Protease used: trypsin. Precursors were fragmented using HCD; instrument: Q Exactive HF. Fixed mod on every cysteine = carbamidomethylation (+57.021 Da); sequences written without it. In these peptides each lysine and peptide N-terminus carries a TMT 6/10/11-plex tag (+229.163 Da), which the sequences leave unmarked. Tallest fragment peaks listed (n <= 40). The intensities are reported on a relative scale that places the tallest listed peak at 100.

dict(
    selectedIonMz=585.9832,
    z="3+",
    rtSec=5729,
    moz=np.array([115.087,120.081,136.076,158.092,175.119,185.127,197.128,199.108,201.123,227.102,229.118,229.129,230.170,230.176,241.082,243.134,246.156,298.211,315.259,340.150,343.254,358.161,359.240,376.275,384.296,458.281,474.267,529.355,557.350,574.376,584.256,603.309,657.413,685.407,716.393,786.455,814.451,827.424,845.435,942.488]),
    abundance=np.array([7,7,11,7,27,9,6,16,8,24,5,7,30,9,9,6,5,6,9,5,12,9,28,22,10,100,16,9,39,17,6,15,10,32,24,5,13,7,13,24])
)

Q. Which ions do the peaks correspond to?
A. 158.092 -> y(1)-NH3; 175.119 -> y(1); 185.127 -> internal LA; 199.108 -> internal EP-CO; 201.123 -> internal DL-CO; 227.102 -> internal EP; 229.118 -> internal DL; 229.129 -> y(2)-NH3; 230.170 -> tag ion; 243.134 -> internal EL; 246.156 -> y(2); 315.259 -> a(1); 340.150 -> internal LED-H2O; 343.254 -> b(1); 358.161 -> internal LED; 359.240 -> y(3); 458.281 -> b(2); 474.267 -> y(4); 529.355 -> a(3); 557.350 -> b(3); 584.256 -> internal PELED; 603.309 -> y(5); 657.413 -> a(4); 685.407 -> b(4); 716.393 -> y(6); 786.455 -> a(5); 814.451 -> b(5); 827.424 -> y(7)-H2O; 845.435 -> y(7); 942.488 -> y(8)

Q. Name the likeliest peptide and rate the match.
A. IDVQEPELEDLAR (prob. 99%)

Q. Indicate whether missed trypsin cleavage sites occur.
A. Zero.

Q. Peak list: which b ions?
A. b1, b2, b3, b4 and b5.

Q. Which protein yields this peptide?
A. RANBP2-like and GRIP domain-containing protein 1 (RGPD1, P0DJD0), residues 401 to 413; the same sequence is also encoded elsewhere (other genes: 5).